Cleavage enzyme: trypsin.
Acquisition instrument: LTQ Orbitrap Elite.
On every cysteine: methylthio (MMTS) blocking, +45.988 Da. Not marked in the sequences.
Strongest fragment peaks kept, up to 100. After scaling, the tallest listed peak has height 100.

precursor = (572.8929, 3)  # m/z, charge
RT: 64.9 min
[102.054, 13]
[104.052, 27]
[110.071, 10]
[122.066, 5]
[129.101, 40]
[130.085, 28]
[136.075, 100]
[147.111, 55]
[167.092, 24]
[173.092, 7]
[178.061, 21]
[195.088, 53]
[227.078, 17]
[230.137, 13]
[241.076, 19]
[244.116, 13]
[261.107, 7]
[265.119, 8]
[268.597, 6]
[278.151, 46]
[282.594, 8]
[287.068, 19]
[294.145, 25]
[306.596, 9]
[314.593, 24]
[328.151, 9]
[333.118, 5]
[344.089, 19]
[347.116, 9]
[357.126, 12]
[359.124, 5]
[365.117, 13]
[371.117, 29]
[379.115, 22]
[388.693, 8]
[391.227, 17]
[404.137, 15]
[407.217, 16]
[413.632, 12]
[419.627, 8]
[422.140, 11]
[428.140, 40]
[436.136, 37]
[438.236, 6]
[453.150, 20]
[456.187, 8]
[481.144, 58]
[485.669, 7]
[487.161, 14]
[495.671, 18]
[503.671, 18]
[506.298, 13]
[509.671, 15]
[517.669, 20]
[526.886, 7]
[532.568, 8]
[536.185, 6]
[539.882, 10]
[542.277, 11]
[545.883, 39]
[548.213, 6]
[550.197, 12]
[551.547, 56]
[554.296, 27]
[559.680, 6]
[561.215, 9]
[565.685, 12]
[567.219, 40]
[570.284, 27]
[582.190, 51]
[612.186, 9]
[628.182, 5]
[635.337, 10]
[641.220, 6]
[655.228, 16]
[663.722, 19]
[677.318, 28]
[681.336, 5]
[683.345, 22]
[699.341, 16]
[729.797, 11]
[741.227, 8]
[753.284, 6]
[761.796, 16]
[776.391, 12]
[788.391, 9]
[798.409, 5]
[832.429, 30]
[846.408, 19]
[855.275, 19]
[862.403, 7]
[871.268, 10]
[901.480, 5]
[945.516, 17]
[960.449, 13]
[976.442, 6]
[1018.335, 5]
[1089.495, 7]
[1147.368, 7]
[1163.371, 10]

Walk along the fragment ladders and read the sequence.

The precursor appears at m/z 572.8929 with charge 3+; its neutral mass is 1715.657 Da.

y ladder (C-terminus first), start = water + proton (19.018):
y1 147.111: +128.093 = K
y2 278.151: +131.040 = M
y4 554.296: +276.145 = a gap that may be L/I + Y (this step gives no order)
y5 683.345: +129.049 = E
y6 846.408: +163.063 = Y
y7 960.449: +114.041 = N
y8 1089.495: +129.046 = E
Step from the final y ion to the whole peptide (MH+): 627.17 = residues left unassigned

The b series goes from the N-terminus, and its starting value is a proton (1.007):
b2 195.088: +194.081 = a gap that may be G + H (this step gives no order)
b3 344.089: +149.001 = C(+45.99)
b4 481.144: +137.055 = H
b5 628.182: +147.038 = M(+15.99)
b7 871.268: +243.086 = a gap that may be D + Q, or E + N, or G + W (this step gives no order)
b9 1163.371: +292.103 = a gap that may be E + Y (this step gives no order)

Result: [194.081]CHM(ox)ENYE[276.145]MK, incomplete where a mass is shown.

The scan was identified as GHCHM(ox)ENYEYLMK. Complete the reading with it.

194.081 = GH (calculated 194.080)
276.145 = YL (calculated 276.147)
Peptide mass: 1715.656 Da (calculated).

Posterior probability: 99%
Marked peaks:
- immonium Y, 136.075
- b4, 481.144
- y1, 147.111
- b2, 195.088
- b9++, 582.190
- y2, 278.151
- precursor-NH3+++, 567.219
- b7++, 436.136
- y1-NH3, 130.085
- y4, 554.296
- immonium M, 104.052
- b5++, 314.593
- a2, 167.092
- y5, 683.345
- b6++, 379.115
- a4, 453.150
- b8++, 517.669
- b3, 344.089
- b4++, 241.076
- b10++, 663.722
- y6, 846.408
- y11++, 761.796
- immonium E, 102.054
- y7, 960.449
- y11-CH4SO++, 729.797
- b9, 1163.371
- immonium H, 110.071
- b7, 871.268
- y8, 1089.495
- y11-NH3++, 753.284
- b5, 628.182